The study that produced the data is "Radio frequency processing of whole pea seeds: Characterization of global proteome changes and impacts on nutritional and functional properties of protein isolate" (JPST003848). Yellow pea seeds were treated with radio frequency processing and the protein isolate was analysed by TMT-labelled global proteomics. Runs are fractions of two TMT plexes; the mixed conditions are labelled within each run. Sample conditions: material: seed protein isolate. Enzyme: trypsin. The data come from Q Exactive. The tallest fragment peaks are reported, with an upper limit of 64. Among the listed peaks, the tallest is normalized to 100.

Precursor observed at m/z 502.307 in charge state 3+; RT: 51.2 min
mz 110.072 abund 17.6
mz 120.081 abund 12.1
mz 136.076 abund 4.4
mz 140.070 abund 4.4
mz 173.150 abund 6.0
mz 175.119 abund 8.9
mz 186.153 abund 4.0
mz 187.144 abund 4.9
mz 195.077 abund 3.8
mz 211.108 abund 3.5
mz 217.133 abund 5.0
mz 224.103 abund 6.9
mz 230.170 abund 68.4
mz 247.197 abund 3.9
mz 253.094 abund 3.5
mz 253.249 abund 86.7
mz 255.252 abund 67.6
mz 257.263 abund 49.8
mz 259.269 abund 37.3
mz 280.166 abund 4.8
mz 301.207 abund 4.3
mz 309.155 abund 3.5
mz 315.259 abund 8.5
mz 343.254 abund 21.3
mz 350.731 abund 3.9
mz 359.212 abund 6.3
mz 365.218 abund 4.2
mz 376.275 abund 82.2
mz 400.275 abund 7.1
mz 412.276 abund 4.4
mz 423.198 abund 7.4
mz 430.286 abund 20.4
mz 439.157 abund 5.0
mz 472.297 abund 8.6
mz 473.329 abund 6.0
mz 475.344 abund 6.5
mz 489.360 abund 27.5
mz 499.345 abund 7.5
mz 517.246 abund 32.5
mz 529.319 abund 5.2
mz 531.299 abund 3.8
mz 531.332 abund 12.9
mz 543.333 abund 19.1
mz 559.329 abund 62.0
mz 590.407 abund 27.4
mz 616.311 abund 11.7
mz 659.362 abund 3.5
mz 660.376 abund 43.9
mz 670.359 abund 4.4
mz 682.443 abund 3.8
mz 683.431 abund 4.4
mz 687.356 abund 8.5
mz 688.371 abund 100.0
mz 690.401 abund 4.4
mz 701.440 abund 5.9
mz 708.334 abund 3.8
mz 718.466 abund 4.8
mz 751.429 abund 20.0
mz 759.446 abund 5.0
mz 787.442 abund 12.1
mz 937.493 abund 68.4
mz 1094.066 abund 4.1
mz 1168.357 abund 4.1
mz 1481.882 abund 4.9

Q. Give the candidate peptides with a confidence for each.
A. [TMT6plex]-LSEEVQTLK[TMT6plex] [high]

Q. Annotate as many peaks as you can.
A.
y1	376.275
y2	489.360
y3	590.407
y4	718.466
y7^3	359.212
b1	343.254
b2	430.286
b3	559.329
b4	688.371
b5	787.442
y4-17	701.440
y4-18^2	350.731
b2-18	412.276
b4-18	670.359
a1	315.259
a3	531.332
a4	660.376
a5	759.446
whole tag	230.170